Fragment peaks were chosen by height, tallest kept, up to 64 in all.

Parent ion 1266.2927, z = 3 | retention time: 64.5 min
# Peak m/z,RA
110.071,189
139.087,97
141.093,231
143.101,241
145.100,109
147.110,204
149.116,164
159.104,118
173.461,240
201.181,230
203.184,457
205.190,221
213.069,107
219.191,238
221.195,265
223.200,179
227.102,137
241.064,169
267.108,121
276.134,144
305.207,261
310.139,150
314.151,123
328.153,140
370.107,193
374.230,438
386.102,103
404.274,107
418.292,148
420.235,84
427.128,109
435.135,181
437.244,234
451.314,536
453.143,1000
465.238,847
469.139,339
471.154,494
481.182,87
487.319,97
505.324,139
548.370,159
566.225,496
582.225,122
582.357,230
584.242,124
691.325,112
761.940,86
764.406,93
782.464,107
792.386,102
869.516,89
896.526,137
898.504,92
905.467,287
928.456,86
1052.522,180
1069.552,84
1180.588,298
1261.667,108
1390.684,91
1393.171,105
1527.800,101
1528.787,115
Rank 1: (itraq8)-C(cam)PETLFQPSFIGMESAGIHETTYNSIMK(itraq8)
Match confidence: probable
Modifications: an iTRAQ 8-plex tag on the N-terminus, carbamidomethylation on C1 and an iTRAQ 8-plex tag on K28
Elemental formula: C154[13C]14H262N40[15N]2O51S3
Calculated monoisotopic mass: 3795.8772 Da
Precursor mass error: -5.5 ppm
Cleavages seen: 14 of 27
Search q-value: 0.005
Stretches of unproven order: P2-E3, P8-E14, S15-I18, T21-Y23, S25-I26
Fragment assignments: imm. H = 110.071, a1 = 437.244, y1 = 451.314, b1 = 465.238, y2 = 582.357, b3 = 691.325, y10++ = 764.406, y4 = 782.464, b4 = 792.386, y5 = 896.526, b5 = 905.467, y14++ = 928.456, b6 = 1052.522, b7 = 1180.588, y8 = 1261.667, y9 = 1390.684, y10 = 1527.800

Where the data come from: Species: Sus scrofa domesticus. Cleavage enzyme: trypsin. MS instrument: Orbitrap Fusion | fragmentation: HCD.